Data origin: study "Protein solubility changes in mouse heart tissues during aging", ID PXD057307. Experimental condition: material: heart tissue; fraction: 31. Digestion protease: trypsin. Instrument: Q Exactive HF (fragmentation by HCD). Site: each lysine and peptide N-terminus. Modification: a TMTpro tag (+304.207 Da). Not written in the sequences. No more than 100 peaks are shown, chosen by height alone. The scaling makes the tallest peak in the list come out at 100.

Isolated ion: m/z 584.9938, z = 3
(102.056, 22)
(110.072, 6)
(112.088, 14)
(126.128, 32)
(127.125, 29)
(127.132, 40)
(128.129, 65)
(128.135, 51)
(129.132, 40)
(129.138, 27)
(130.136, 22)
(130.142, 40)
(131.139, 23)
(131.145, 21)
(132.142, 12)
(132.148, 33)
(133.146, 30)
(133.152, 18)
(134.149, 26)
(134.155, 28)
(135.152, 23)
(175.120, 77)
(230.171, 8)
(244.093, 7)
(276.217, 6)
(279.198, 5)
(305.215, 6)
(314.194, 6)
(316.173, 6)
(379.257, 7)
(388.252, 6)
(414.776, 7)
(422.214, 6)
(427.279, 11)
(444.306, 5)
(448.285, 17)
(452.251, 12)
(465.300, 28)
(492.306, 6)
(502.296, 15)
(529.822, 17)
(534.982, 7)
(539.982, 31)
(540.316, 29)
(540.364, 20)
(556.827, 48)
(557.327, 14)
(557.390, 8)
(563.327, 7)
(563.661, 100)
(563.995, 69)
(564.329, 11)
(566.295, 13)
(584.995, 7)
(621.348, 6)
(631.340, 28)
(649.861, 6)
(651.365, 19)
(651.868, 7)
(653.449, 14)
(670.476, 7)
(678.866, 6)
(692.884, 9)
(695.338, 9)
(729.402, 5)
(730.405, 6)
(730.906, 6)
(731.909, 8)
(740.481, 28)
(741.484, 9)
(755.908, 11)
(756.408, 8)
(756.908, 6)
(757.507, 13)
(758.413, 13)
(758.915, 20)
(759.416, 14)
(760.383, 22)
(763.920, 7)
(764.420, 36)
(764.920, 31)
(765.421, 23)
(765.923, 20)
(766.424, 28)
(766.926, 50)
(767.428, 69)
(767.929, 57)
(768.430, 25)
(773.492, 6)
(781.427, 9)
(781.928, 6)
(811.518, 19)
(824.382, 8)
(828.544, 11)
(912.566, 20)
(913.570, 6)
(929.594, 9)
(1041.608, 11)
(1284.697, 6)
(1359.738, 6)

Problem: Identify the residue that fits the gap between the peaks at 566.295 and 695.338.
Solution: Gap of 129.043 observed, consistent with residue mass 129.043 for glutamate (E).

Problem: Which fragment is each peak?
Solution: 102.056 E immonium, 112.088 R-NH3 immonium, 126.128 reporter ion, 127.125 reporter ion, 127.132 reporter ion, 128.129 reporter ion, 128.135 reporter ion, 129.132 reporter ion, 129.138 reporter ion, 130.136 reporter ion, 130.142 reporter ion, 131.139 reporter ion, 131.145 reporter ion, 132.142 reporter ion, 132.148 reporter ion, 133.146 reporter ion, 133.152 reporter ion, 134.149 reporter ion, 134.155 reporter ion, 135.152 reporter ion, 175.120 y1, 279.198 y4^2, 305.215 whole tag, 314.194 y2-NH3, 379.257 y6^2, 414.776 y7^2, 427.279 y3-NH3, 444.306 y3, 452.251 b1, 465.300 y8^2, 502.296 b2-CH4SO, 529.822 y9^2, 540.364 y4-NH3, 557.390 y4, 563.661 p-CH4SO^3, 563.995 p-CH4SO^3 isotope, 564.329 p-CH4SO^3 2nd isotope, 566.295 b2, 584.995 p^3, 631.340 b3-CH4SO, 651.365 y11^2, 651.868 y11^2 isotope, 653.449 y5-NH3, 670.476 y5, 695.338 b3, 740.481 y6-NH3, 741.484 y6-NH3 isotope, 757.507 y6, 760.383 b4-CH4SO, 811.518 y7-NH3, 824.382 b4, 828.544 y7, 912.566 y8-NH3, 913.570 y8-NH3 isotope, 929.594 y8, 1041.608 y9-NH3, 1284.697 y11-NH3

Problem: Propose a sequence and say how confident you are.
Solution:
1. M(ox)NEETASLLLRR (confidence 0.99)

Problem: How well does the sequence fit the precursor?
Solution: By calculation the m/z is 584.9914, which means an error of +4.1 ppm.

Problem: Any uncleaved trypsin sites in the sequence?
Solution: 1 in total, after R11.